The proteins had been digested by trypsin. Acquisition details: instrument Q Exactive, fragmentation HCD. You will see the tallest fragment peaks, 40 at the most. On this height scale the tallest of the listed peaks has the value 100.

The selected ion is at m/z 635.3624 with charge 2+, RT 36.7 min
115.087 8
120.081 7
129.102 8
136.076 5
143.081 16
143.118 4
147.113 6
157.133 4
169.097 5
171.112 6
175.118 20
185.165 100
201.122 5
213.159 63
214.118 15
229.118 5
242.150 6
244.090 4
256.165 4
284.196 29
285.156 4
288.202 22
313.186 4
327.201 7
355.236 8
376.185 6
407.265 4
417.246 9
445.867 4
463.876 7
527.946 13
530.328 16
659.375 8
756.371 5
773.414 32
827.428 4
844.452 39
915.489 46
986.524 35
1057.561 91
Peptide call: LVAAAANELEIR
ID confidence: very strong
Intensity explained: 86%
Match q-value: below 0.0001
Peaks accounted for:
115.087: internal-AA-CO
143.081: internal-AA
143.118: internal-VA-CO
171.112: internal-VA
175.118: y1
185.165: a2
213.159: b2
214.118: internal-AAA
242.150: internal-VAA
244.090: internal-NE
284.196: b3
285.156: internal-AAAA
288.202: y2
313.186: internal-VAAA
355.236: b4
417.246: y3
530.328: y4
659.375: y5
773.414: y6
827.428: y7-NH3
844.452: y7
915.489: y8
986.524: y9
1057.561: y10